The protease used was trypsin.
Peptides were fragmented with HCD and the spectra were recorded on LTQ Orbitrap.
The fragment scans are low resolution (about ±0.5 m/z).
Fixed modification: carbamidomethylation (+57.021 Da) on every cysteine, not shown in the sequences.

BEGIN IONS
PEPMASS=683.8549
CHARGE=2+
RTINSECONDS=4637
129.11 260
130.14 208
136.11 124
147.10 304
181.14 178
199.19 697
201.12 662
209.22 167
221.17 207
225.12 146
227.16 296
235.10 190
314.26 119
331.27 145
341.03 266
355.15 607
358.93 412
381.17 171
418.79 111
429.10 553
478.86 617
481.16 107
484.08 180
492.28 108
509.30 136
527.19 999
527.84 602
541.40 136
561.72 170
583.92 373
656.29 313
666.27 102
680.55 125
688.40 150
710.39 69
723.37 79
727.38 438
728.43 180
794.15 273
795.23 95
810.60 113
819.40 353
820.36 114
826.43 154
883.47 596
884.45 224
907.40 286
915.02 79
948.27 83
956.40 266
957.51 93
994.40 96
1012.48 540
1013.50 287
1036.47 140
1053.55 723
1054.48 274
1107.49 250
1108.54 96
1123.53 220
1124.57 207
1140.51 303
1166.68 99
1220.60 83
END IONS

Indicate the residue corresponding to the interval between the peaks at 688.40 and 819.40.
Delta = 131.00; match: methionine (M) (residue mass 131.04).

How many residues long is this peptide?
12 residues in total.

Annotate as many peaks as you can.
147.10 y1+; 331.27 y3+; 688.40 y6+; 819.40 y7+; 956.40 y8+; 478.86 y8++; 1053.55 y9+; 527.19 y9++; 1166.68 y10+; 583.92 y10++; 201.12 b2+; 907.40 b8+; 1036.47 b9+; 1107.49 b10+; 1220.60 b11+; 129.11 y1-H2O+; 314.26 b3+ or y3-NH3+; 820.36 y7+ isotope; 957.51 y8+ isotope; 1054.48 y9+ isotope; 1108.54 b10+ isotope

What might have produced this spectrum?
AELPHMDIEALK - secure

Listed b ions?
b2, b8, b9, b10 and b11.

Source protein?
Large ribosomal subunit protein uL1 (rpl10a, Q6PC69), residues 79 to 90.

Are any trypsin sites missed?
No.